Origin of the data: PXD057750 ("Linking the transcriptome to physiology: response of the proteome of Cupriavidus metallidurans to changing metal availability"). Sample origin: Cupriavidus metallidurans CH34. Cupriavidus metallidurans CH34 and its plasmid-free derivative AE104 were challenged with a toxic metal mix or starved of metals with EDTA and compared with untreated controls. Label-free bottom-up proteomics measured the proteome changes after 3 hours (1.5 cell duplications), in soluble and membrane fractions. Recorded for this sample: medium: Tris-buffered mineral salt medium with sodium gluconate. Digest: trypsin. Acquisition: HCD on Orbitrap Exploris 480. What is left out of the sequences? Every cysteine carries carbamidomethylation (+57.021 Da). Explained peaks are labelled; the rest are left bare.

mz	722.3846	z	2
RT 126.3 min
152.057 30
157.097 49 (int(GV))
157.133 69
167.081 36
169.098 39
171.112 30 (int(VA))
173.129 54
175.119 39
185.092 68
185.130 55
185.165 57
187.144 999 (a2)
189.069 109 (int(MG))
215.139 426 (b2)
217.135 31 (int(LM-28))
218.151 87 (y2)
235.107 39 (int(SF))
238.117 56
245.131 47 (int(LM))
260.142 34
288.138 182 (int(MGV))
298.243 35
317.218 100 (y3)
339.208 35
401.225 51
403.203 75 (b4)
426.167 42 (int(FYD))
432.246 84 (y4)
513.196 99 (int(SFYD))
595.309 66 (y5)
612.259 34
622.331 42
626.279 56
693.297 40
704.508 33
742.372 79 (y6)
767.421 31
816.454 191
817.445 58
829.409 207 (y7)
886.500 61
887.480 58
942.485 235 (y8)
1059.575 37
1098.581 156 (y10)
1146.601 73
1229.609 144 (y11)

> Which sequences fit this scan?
{"TLMGVISFYDVAK": 0.99}

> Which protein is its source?
CBS domain-containing protein (Rmet_1135, Q1LPA5), residues 110 to 122.